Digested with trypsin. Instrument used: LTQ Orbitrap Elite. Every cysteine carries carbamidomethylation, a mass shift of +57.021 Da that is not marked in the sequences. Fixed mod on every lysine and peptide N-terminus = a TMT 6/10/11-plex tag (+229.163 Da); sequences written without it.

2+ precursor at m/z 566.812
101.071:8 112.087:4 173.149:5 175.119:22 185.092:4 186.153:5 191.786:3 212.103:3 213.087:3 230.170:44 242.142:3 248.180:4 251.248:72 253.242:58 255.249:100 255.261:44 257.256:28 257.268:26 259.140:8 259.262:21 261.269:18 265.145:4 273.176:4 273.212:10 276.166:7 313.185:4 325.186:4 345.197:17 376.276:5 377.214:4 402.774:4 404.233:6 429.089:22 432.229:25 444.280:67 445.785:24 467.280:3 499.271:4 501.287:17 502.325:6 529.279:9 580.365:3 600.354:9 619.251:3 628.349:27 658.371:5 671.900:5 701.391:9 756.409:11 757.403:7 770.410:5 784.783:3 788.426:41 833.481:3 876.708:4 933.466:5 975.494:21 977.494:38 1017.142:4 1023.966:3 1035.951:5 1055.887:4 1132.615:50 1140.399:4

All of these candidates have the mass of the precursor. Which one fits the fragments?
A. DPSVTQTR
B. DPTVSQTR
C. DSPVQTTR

Answer: C (DSPVQTTR). The matched b and y ions number 7 for A, 5 for B and 10 for C.

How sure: 0.99
Interpreted peaks: [(101.071, "immonium Q"), (112.087, "immonium R-NH3"), (175.119, "y1"), (230.170, "whole tag"), (259.140, "y2-NH3"), (276.166, "y2"), (325.186, "internal-PVQ"), (345.197, "b1"), (377.214, "y3"), (404.233, "a2"), (432.229, "b2"), (501.287, "a3"), (529.279, "b3"), (600.354, "a4"), (628.349, "b4"), (701.391, "y6"), (756.409, "b5"), (770.410, "y7-H2O"), (788.426, "y7"), (1132.615, "precursor")]